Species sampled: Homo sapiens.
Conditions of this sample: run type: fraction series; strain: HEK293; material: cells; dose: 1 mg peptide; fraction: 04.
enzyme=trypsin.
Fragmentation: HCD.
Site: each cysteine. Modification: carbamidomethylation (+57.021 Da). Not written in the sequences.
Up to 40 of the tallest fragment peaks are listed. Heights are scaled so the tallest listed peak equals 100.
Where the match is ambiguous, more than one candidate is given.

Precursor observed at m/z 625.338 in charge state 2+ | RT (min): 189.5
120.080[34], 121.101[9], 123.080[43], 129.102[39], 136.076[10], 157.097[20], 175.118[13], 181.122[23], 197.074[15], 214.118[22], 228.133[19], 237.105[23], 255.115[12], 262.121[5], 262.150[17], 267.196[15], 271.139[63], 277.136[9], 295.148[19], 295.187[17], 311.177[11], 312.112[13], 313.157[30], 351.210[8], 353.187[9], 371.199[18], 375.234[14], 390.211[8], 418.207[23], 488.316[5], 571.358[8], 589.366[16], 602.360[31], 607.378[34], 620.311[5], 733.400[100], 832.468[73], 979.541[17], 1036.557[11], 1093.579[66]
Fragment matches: y1 +R at 175.118, y2 +S at 262.150, y3 +L at 375.234, y4 +I at 488.316, y5 +N at 602.360, y6 +M at 733.400, y7 +V at 832.468, y8 +F at 979.541, y9 +G at 1036.557, y10 +G at 1093.579, b1 +(carb)-L at 157.097, b2 +G at 214.118, b3 +G at 271.139, b4 +F at 418.207, a1 at 129.102, a4 at 390.211, internal NI at 228.133, imm(F) at 120.080
Match: (carb)-LGGFVMNILSR (confidence 99%)
Formula: C55H92N16O15S
Monoisotopic mass: 1248.6649 Da
Backbone bonds with an ion: 10 of 10
Protein: Symplekin (SYMPK, Q92797)
Residues: 1012-1022
Protein's organism: Homo sapiens
Neutral mass: 1248.661 Da
Residues whose order the peaks leave open: none